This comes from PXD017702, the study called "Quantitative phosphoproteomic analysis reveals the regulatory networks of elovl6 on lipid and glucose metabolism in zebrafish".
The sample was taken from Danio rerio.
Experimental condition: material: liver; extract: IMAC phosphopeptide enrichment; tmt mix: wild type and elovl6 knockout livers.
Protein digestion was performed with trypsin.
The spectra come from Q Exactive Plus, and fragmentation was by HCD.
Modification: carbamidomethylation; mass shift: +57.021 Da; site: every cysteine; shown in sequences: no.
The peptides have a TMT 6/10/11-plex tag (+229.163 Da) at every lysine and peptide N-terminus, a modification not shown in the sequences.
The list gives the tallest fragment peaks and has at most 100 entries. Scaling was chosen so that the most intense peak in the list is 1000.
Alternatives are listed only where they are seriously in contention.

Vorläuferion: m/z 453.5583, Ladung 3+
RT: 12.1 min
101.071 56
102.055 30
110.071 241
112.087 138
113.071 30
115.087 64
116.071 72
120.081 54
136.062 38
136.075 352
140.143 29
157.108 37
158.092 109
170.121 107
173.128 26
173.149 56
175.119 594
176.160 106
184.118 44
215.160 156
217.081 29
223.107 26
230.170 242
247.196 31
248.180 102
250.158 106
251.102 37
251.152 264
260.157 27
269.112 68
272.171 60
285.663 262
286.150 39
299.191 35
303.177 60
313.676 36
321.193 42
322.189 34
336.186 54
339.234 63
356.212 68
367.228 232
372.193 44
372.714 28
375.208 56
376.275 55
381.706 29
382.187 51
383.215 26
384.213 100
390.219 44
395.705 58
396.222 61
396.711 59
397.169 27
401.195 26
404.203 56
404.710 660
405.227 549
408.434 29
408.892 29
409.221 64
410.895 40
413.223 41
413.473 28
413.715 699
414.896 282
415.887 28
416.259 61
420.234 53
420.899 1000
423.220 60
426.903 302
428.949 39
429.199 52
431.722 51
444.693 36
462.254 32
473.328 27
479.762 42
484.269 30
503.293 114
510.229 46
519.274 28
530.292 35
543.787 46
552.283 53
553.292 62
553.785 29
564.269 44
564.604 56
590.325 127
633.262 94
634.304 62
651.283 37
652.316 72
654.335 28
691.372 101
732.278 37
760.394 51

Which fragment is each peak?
[(175.119, "y1"), (303.177, "y2"), (416.259, "y3"), (503.293, "y4"), (590.325, "y5"), (691.372, "y6"), (251.152, "b2 2+"), (157.108, "y1-H2O"), (158.092, "y1-NH3"), (286.150, "y2-NH3"), (760.394, "y7-H3PO4"), (484.269, "b2-NH3"), (285.663, "b3-H3PO4 2+"), (336.186, "b4-H3PO4 2+"), (423.220, "b6-H3PO4 2+"), (479.762, "b7-H3PO4 2+"), (543.787, "b8-H3PO4 2+"), (420.899, "parent-H3PO4 3+"), (101.071, "Q immonium"), (112.087, "R-NH3 immonium"), (230.170, "cleaved tag")]

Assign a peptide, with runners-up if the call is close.
RDS[Phospho]TSSLQR (99%)

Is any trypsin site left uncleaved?
The enzyme failed to cut after R1, giving a count of 1.

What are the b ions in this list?
b2.

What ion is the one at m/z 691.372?
What appears at m/z 691.372 is y6, namely the last 6 residues (TSSLQR), charge 1+.

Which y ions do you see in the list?
y1, y2, y3, y4, y5 and y6.